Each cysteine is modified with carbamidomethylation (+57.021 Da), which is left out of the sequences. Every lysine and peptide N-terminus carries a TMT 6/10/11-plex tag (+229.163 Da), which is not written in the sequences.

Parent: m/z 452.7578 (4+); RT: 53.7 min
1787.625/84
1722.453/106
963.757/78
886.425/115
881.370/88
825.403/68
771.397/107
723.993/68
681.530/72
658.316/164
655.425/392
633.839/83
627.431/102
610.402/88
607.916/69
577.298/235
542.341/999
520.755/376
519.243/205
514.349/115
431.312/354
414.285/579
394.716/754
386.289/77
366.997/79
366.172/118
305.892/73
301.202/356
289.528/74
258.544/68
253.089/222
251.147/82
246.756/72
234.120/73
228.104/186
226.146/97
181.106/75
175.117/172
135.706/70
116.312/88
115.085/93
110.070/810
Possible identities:
- ALQLLHDIREQSR (99%)
PTMs: only the fixed ones
Precursor error: -13.6 ppm
Explained intensity: 74%
Order not fixed by the main ion series: H6-D7, I8-R9, E10-S12
Fragment annotation: immonium H at 110.070, y1 at 175.117, LH internal at 251.147, HD internal at 253.089, b1 at 301.202, LHD internal at 366.172, a2 at 386.289, y6++ at 394.716, b2 at 414.285, a3 at 514.349, y4 at 519.243, y8++ at 520.755, b3 at 542.341, y9++ at 577.298, a4 at 627.431, y10++ at 633.839, b4 at 655.425, y5-NH3 at 658.316, y6-NH3 at 771.397, y7-NH3 at 886.425

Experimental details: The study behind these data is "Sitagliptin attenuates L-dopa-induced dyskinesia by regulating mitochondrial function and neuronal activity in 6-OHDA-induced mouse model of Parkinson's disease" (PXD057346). The origin of the sample is Mus musculus. The sample: run type: fraction series; material: striatum; mixed conditions: vehicle + L-dopa and sitagliptin + L-dopa; fraction: fraction 07. The proteins were cleaved with trypsin. Data were collected with HCD fragmentation on Orbitrap Exploris 240.